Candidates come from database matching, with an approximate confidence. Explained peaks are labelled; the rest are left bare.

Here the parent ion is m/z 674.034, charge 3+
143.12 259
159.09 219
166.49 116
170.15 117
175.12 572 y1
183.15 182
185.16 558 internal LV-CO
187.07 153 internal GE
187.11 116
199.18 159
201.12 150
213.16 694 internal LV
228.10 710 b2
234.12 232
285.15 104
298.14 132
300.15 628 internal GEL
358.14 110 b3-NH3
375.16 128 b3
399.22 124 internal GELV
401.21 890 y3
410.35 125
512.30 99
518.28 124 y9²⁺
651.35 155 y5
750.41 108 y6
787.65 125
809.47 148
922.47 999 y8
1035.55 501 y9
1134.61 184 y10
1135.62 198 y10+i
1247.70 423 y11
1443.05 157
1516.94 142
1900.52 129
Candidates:
1. (ac)-ANFGELVLVLGDVHIPER	0.99
Mods: acetylation on the N-terminus; Theoretical neutral mass: 2019.0789 Da; Bonds covered: 10 of 17; Protein: Vacuolar protein sorting-associated protein 29 (PTTT1_LOCUS5674, A0A8J9S0D9); Residues: 2-19; Protein's organism: Phaeodactylum tricornutum; Precursor neutral mass: 2019.080 Da; Stretches of unproven order: A1-N2, G4-V7, G11-D12, H14-I15, P16-E17

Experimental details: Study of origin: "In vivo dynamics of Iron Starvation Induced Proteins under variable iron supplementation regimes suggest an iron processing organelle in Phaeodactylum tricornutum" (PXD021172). Sample: Phaeodactylum tricornutum. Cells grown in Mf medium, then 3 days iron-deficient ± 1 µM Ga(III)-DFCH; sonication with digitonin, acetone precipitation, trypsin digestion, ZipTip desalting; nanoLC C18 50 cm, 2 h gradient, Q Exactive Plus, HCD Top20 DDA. Recorded for this sample: material: cells. Protein digestion was performed with trypsin. The spectra were recorded on Q Exactive Plus.